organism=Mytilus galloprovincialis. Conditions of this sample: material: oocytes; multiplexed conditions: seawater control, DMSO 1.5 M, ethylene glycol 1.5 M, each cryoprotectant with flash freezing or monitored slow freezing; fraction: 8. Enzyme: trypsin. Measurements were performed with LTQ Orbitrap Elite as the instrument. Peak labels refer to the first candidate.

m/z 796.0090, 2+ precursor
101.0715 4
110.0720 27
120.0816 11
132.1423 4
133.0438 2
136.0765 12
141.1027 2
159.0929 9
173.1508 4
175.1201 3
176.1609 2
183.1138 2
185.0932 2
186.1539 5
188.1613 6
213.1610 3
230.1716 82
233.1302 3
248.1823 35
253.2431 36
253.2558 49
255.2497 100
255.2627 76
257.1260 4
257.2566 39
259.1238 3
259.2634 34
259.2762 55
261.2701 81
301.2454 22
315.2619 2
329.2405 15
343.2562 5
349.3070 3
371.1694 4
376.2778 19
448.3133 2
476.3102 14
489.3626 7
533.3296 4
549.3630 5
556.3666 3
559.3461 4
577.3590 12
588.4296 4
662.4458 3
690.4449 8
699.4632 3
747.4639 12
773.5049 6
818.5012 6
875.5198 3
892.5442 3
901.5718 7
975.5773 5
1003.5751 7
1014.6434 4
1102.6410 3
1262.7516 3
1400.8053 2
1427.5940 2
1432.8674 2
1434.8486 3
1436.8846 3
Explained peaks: 101.0715 imm Q | 120.0816 imm F | 230.1716 cleaved tag | 301.2454 a1 | 329.2405 b1 | 376.2778 y1 | 448.3133 a2 | 476.3102 b2 | 489.3626 y2 | 549.3630 a3 | 559.3461 b3-H2O | 577.3590 b3 | 588.4296 y3 | 662.4458 a4 | 690.4449 b4 | 699.4632 y4-NH3 | 747.4639 b5 | 773.5049 y5 | 818.5012 b6 | 875.5198 b7 | 901.5718 y7 | 1003.5751 b8 | 1014.6434 y8 | 1102.6410 b9
Proposed peptides:
* (+229.16)-VFTLGAGQVIK(+229.16)	0.99
Mods: a TMT 6/10/11-plex tag on the N-terminus and a TMT 6/10/11-plex tag on K11; Molecular formula: C69[13C]8H129N15[15N]2O18; Calculated monoisotopic mass: 1589.9911 Da; Intensity explained: 29%; Bond coverage: 10 of 10; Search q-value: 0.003; Specificity: one end was not made by the enzyme